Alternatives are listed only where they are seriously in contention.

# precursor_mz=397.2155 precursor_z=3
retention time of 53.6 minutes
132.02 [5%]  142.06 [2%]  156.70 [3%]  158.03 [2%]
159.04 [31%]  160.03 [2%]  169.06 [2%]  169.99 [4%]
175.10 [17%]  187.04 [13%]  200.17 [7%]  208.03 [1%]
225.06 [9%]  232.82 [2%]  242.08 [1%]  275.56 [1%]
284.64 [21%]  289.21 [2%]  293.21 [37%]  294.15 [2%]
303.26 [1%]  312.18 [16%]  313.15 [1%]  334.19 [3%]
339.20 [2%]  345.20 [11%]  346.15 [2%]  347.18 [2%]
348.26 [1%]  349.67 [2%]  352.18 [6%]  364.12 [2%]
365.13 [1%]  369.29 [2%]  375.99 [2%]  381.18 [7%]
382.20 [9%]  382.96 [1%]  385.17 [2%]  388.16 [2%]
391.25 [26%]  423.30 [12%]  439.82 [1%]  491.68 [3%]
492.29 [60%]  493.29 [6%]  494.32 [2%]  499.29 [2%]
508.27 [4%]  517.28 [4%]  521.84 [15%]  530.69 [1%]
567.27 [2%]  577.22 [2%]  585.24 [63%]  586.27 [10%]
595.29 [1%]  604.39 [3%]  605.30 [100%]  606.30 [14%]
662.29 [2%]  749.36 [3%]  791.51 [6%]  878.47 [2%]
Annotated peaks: y1 175.10 | y2 312.18 | y2^2 156.70 | y3^2 200.17 | y4 585.24 | y4^2 293.21 | y5^2 349.67 | y6^2 423.30 | b1 345.20 | b2 492.29 | b3 605.30 | b4 791.51 | b5 878.47 | b6^2 508.27 | y3-H2O 381.18 | y3-NH3 382.20 | y4-H2O 567.27 | b6-H2O^2 499.29 | y4-NH3^2 or y4-H2O^2 284.64 | parent-H2O^3 391.25 | immonium W 159.04 | b2 13C 493.29 | y4 13C 586.27 | b3 13C 606.30
Match: (tmt)-DFLWSHR [99%]
Theoretical neutral mass: 1188.6243 Da; Backbone bonds with an ion: 6 of 6; Residues the ladder does not order: none

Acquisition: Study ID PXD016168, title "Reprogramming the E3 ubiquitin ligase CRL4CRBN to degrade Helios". Species: Homo sapiens. Recorded for this sample: run type: fraction series; strain: Jurkat; material: cells; health: T-cell acute lymphoblastic leukemia cell line; time: 4 hours; tmt channels: vehicle (DMSO) x3, ALV1 1 µM, ALV2 1 µM; fraction: 6. Digested with trypsin. Instrument and fragmentation method: Orbitrap Fusion Lumos, CID. Fragment m/z values are accurate only to about 0.5.